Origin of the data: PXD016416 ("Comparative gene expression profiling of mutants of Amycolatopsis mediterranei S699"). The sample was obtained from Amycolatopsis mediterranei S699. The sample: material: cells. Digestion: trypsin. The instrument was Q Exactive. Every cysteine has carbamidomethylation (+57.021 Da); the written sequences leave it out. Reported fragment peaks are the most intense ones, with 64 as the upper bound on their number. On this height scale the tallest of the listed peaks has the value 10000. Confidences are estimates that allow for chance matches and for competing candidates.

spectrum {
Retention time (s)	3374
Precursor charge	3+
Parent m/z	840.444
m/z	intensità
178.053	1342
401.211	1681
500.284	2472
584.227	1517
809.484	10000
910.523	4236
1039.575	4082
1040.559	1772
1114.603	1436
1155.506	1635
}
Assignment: AGDEAGTPVLDELVIETPLVVPER (probable)
PTMs: none | Theoretical neutral mass: 2518.3166 Da | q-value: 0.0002 | Measured neutral mass: 2518.310 Da
Peak labels: 401.211 = y3 +PER, 500.284 = y4 +V, 809.484 = y7 +PLV, 910.523 = y8 +T, 1039.575 = y9 +E, 1155.506 = b12, 584.227 = b7-H2O